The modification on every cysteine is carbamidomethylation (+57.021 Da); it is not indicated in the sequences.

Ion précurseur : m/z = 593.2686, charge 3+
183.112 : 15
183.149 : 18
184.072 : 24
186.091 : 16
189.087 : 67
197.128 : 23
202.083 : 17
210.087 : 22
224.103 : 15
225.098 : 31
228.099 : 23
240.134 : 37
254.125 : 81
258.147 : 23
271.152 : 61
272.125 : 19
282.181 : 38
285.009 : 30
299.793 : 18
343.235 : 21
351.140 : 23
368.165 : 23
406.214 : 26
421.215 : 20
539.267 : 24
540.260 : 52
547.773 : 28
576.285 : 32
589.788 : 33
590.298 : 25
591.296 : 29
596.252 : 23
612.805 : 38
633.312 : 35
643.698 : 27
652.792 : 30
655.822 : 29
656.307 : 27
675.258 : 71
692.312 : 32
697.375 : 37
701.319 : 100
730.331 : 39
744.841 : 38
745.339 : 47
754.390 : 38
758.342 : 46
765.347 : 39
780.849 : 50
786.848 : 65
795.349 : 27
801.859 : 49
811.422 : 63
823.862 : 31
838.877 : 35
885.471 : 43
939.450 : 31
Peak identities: 189.087 b2, 272.125 b3-H2O, 596.252 y9²⁺, 652.792 y10²⁺, 692.312 y11-H2O²⁺, 701.319 y11²⁺, 744.841 y12²⁺, 745.339 y12²⁺ 13C, 786.848 y13-NH3²⁺, 795.349 y13²⁺, 838.877 y14²⁺
Sequence: TSTSPIVKSFNRNEC and a calcium ion in place of two protons (+37.947 Da), position not fixed by the fragments
Chance of being right: 40%

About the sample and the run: Digestion of the proteins employed trypsin. Note that the data were acquired on Q Exactive with HCD fragmentation.